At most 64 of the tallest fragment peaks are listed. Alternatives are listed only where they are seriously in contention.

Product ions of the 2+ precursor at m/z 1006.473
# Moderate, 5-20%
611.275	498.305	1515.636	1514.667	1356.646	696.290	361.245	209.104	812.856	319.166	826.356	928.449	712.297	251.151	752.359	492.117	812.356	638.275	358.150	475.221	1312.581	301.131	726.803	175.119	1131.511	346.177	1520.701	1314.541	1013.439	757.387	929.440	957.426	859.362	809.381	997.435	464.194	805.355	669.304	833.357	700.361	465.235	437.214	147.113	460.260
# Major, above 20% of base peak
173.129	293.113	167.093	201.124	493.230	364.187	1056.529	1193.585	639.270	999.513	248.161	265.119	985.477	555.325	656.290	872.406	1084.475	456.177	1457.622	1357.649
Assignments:
m/z 147.113: y1+
m/z 173.129: a2+
m/z 201.124: b2+
m/z 209.104: internal HA
m/z 248.161: y2+
m/z 265.119: internal YE-CO
m/z 293.113: internal YE
m/z 301.131: internal YH
m/z 346.177: b3-H2O+
m/z 361.245: y3+
m/z 364.187: b3+
m/z 437.214: internal HALD
m/z 456.177: internal YEY
m/z 464.194: internal YYH
m/z 465.235: a4+
m/z 475.221: b4-H2O+
m/z 493.230: b4+
m/z 555.325: y4+
m/z 638.275: b5-H2O+
m/z 656.290: b5+
m/z 757.387: y6+
m/z 826.356: b13++
m/z 872.406: y7+
m/z 1056.529: y9+
m/z 1193.585: y10+
m/z 1356.646: y11+
m/z 1357.649: y11+ isotope
m/z 1457.622: b12+
Shortlist: {"SIYEYYHALDSDH[Carbamidomethyl]LTK": "possible", "SIYEYYHALD[Carbamidomethyl]SDHLTK": "unlikely", "SIYEYYH[Carbamidomethyl]ALDSDHLTK": "unlikely"}

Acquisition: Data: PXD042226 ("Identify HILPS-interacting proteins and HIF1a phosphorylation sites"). Sample organism: Homo sapiens. Sample details: material: in vitro kinase reaction (recombinant GST-HIF1a); treatment: kinase: PLK1 K82R (kinase-dead control). Protease for the digest: trypsin. Spectra from Q Exactive, fragmentation method HCD.